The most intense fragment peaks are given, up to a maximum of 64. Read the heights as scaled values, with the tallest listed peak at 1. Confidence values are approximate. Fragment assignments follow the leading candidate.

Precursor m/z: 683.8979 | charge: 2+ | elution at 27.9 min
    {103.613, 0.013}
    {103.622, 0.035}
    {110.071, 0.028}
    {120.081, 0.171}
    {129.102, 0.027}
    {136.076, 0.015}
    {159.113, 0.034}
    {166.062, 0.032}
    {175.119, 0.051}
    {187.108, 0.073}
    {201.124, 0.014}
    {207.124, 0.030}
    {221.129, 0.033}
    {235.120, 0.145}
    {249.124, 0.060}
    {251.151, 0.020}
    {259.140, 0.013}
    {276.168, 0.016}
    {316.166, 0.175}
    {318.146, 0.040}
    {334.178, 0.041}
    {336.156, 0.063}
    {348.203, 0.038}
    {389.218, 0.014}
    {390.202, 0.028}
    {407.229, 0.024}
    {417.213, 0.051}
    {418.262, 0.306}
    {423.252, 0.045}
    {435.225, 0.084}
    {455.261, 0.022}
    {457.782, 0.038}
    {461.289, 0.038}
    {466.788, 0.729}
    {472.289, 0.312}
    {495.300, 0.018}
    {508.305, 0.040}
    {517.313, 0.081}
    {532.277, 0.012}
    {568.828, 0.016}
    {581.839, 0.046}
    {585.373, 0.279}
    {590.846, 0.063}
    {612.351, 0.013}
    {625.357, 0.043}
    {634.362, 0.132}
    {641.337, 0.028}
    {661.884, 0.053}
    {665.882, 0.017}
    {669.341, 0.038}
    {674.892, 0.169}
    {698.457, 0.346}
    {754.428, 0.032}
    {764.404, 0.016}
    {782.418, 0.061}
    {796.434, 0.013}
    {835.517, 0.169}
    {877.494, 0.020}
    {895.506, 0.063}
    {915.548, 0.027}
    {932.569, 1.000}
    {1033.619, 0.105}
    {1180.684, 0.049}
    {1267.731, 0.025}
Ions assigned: 175.12 y1 +R, 276.17 y2 +T, 472.29 y4 +PV, 585.37 y5 +L, 698.46 y6 +L, 835.52 y7 +H, 418.26 y7^2+, 932.57 y8 +P, 466.79 y8^2+, 1033.62 y9 +T, 517.31 y9^2+, 1180.68 y10 +F, 590.85 y10^2+, 634.36 y11^2+ +S, 187.11 b2 +VS, 334.18 b3 +F, 435.23 b4 +T, 532.28 b5 +P, 669.34 b6 +H, 782.42 b7 +L, 895.51 b8 +L, 259.14 y2-NH3, 455.26 y4-NH3, 915.55 y8-NH3, 457.78 y8-H2O^2+, 508.31 y9-H2O^2+, 581.84 y10-H2O^2+, 625.36 y11-H2O^2+, 316.17 b3-H2O, 417.21 b4-H2O, 764.40 b7-H2O, 877.49 b8-H2O, 159.11 a2, 407.23 a4, 754.43 a7, 674.89 precursor-H2O^2+, 201.12 VT internal, 207.12 PH-CO internal, 221.13 FT-CO internal, 235.12 PH internal, 249.12 FT internal, 251.15 HL internal, 318.15 SFT-H2O internal, 336.16 SFT internal, 348.20 PHL internal, 461.29 PHLL internal, 110.07 imm. H, 120.08 imm. F
Interpretation: VSFTPHLLPVTR [secure]
Mods: none | Calculated mass: 1365.7769 Da | Bonds covered: 10 of 11 | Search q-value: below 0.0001 | Order taken from the database: P9-V10

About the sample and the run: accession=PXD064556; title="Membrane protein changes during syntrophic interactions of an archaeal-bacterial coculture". Species in the dataset: Nitratidesulfovibrio vulgaris str. Hildenborough and Methanococcus maripaludis S2. The sample: treatment: monoculture; material: whole cells; medium: CCMA medium, anaerobic, 37 °C; time: stationary phase. Proteins were digested with trypsin. Mass spectrometer Orbitrap Exploris 480, fragmentation HCD.